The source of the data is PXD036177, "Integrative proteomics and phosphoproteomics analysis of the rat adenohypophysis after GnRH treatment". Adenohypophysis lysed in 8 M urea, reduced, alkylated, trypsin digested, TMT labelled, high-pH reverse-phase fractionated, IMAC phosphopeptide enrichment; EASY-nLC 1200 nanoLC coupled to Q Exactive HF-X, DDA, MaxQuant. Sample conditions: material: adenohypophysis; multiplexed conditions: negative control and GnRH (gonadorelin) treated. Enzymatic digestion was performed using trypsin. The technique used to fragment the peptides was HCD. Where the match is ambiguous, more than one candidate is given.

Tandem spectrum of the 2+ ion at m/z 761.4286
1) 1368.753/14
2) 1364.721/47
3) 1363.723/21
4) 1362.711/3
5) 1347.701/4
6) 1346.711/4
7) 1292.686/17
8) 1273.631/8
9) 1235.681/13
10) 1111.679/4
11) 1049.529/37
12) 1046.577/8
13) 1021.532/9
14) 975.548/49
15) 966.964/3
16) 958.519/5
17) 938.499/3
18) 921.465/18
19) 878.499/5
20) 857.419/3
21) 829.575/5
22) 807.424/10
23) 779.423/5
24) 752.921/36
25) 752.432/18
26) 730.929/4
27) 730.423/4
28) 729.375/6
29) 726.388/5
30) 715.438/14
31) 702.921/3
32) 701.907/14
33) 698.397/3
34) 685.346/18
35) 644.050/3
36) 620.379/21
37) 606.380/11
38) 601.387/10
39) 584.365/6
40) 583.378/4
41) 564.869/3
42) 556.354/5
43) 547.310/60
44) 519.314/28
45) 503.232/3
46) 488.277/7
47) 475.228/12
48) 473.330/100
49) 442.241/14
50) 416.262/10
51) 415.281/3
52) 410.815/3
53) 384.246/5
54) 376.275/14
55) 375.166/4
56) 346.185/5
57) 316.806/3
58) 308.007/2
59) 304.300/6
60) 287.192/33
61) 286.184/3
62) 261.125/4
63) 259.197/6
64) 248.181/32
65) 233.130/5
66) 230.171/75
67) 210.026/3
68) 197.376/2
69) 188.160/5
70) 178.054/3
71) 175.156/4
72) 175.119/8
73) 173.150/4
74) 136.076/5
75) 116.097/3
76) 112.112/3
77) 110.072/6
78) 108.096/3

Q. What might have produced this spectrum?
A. [+229.1629]-GPYPYNQPK[+229.1629]
Estimated confidence: 99%
Lower-ranked matches: none found

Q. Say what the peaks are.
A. 136.076 = Imm-Y | 230.171 = intact tag | 233.130 = PY-CO internal | 259.197 = a1 | 261.125 = PY internal | 287.192 = b1 | 375.166 = PYN internal | 376.275 = y1 | 384.246 = b2 | 473.330 = y2 | 488.277 = y6++ | 519.314 = a3 | 547.310 = b3 | 583.378 = y3-H2O | 584.365 = y3-NH3 | 601.387 = y3 | 698.397 = y4-NH3 | 715.438 = y4 | 752.432 = p-H2O++ | 752.921 = p-NH3++ | 807.424 = b5 | 878.499 = y5 | 921.465 = b6 | 958.519 = y6-NH3 | 975.548 = y6 | 1021.532 = a7 | 1049.529 = b7 | 1235.681 = y8

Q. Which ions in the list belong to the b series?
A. b1, b2, b3, b5, b6 and b7.

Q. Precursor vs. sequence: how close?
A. The mass error is +2.2 ppm, as the calculated m/z is 761.4269.

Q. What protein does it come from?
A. RNA helicase aquarius (Aqr, A6HP79), residues 788 to 796.